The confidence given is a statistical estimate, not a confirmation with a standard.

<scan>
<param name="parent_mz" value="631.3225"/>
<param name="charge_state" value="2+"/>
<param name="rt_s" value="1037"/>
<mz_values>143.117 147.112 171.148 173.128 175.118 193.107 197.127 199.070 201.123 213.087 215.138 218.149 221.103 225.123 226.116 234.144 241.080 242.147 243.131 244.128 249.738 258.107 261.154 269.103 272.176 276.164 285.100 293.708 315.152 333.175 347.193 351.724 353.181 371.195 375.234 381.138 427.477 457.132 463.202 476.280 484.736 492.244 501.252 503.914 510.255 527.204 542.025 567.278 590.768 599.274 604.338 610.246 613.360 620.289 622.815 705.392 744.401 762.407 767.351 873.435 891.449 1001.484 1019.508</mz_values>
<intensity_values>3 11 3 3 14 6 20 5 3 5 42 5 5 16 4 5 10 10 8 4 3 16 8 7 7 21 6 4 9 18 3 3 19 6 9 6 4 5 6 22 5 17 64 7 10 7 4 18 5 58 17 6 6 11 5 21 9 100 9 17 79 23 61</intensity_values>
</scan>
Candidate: EIQEGTQTVTR
Posterior probability: 0.99
Precursor error: -0.4 ppm
Explained intensity: 61%
Cleavages seen: 9 of 10
Order taken from the database: E1-I2
Ions assigned: y1 (175.118) | y2 (276.164) | y3 (375.234) | y4 (476.280) | y5 (604.338) | y6 (705.392) | y7 (762.407) | y8 (891.449) | y9 (1019.508) | y9^2+ (510.255) | b2 (243.131) | b3 (371.195) | y7-18 (744.401) | y8-18 (873.435) | y9-18^2+ (501.252) | b2-18 (225.123) | b3-18 (353.181) | a2 (215.138) | int(TV-28) (173.128) | int(TV) (201.123) | int(IQ) (242.147) | int(QE) (258.107)

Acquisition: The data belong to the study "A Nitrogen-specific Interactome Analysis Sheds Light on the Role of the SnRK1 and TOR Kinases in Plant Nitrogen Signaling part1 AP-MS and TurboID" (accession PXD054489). Organism of origin: Arabidopsis thaliana. Sample details: strain: PSB-D cell culture; material: cell suspension culture cells. Digestion protease: trypsin. The mass spectrometer used for acquisition was Q Exactive.